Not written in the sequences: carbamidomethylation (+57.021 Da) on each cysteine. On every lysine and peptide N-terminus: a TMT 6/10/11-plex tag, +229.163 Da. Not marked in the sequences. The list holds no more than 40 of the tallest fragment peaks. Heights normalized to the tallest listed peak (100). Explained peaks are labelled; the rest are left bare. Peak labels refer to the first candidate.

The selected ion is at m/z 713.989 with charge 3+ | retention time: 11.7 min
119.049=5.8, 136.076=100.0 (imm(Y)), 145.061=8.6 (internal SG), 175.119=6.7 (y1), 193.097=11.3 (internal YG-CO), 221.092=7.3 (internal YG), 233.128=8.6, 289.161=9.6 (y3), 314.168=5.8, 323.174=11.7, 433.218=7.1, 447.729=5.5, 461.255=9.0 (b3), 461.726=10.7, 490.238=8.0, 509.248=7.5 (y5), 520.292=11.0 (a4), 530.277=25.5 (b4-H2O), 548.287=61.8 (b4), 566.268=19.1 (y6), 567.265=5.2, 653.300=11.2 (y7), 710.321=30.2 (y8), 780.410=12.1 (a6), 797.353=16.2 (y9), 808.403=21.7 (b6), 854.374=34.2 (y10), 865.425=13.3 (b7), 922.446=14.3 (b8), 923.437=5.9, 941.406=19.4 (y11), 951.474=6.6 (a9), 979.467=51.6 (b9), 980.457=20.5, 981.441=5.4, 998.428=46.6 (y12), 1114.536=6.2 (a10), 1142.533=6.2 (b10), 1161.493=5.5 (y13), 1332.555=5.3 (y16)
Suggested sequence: SSGSPYGGGYGSGSGSGGYGGR
Est. probability: 99%
PTMs: only the fixed ones; Chemical formula: C86[13C]4H131N26[15N]O34; Calculated monoisotopic mass: 2138.9456 Da; Share of listed intensity explained: 85%; Cleavages seen: 16 of 21; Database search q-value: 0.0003; Source protein: Heteroous nuclear ribonucleoprotein A3 (HNRNPA3, A0A1D5PXH1); Position in protein: 363-384; Organism: Gallus gallus; Measured neutral mass: 2138.945 Da; Order taken from the database: S1-G3, P5-Y6, G18-Y19

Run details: Source species: Gallus gallus. Sample details: strain: specific-pathogen-free chicken; material: bursa of Fabricius; fraction: 5. The proteins had been digested by trypsin. Acquisition details: instrument Q Exactive Plus, fragmentation HCD.